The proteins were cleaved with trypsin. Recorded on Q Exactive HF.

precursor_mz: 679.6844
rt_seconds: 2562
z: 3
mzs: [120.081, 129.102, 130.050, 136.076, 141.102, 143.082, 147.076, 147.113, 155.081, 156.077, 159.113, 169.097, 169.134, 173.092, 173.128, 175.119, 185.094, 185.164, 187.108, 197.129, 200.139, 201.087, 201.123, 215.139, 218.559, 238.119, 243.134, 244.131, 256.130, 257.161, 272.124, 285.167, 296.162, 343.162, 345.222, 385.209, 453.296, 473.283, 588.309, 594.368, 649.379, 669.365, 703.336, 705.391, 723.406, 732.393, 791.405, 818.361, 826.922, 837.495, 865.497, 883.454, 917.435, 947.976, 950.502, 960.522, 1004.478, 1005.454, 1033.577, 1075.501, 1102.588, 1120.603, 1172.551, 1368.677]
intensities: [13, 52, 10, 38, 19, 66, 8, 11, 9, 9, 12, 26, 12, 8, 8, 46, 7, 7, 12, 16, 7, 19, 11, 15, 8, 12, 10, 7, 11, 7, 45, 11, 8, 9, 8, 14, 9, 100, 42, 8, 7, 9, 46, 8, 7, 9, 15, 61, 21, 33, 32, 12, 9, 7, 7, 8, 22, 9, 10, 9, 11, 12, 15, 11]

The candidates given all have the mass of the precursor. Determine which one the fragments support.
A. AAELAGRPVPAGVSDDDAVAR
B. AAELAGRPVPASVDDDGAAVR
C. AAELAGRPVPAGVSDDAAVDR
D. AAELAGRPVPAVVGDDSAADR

B fits best. Compare the matched b and y ions: 16 for A, 22 for B, 15 for C and 15 for D.

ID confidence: 99%
Explained peaks: 175.119 [y1]; 345.222 [y3]; 473.283 [y5]; 588.309 [y6]; 703.336 [y7]; 818.361 [y8]; 917.435 [y9]; 1004.478 [y10]; 1075.501 [y11]; 1172.551 [y12]; 1368.677 [y14]; 791.405 [y16^2+]; 826.922 [y17^2+]; 883.454 [y18^2+]; 947.976 [y19^2+]; 143.082 [b2]; 272.124 [b3]; 385.209 [b4]; 669.365 [b7]; 865.497 [b9]; 1033.577 [b11]; 1120.603 [b12]; 257.161 [y2-17]; 343.162 [y7-18^2+]; 1102.588 [b12-18]; 244.131 [a3]; 837.495 [a9]; 141.102 [int. PA-28]; 159.113 [int. SV-28]; 169.097 [int. PA]; 169.134 [int. PV-28]; 173.092 [int. AE-28]; 187.108 [int. SV]; 197.129 [int. PV]; 201.087 [int. AE]; 215.139 [int. EL-28]; 238.119 [int. PAS-18]; 243.134 [int. EL]; 256.130 [int. PAS]; 285.167 [int. AGR]